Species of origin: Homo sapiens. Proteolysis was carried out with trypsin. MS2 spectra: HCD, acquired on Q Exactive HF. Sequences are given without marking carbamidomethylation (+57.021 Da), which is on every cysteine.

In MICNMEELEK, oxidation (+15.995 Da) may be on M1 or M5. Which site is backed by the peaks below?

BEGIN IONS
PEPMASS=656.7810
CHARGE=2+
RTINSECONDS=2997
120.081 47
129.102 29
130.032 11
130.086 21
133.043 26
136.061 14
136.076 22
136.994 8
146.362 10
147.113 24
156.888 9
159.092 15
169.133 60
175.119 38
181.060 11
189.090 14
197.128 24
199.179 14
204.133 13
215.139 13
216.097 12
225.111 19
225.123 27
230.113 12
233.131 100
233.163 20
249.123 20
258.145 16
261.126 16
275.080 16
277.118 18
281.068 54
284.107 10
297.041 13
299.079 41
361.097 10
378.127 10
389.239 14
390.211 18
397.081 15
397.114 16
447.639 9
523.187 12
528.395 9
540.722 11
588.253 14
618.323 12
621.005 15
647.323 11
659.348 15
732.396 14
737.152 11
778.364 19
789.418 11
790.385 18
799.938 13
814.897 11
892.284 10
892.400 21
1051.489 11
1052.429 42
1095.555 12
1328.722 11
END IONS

The site is M1, that is, M[+15.9949]ICNMEELEK. y6+ at 778.364, y7+ at 892.400 and y8+ at 1052.429 can be matched with the modification on M1, but not with it on M5.

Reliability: very strong
Assignments: 233.131 -> a2+ | 1052.429 -> y8+ | 129.102 -> y1-H2O+ | 133.043 -> Imm-C(cam) | 147.113 -> y1+ | 197.128 -> b2-CH4SO+ | 130.086 -> y1-NH3+ | 892.400 -> y7+ | 778.364 -> y6+ | 261.126 -> b2+ | 258.145 -> y2-H2O+ | 389.239 -> y3+ | 647.323 -> y5+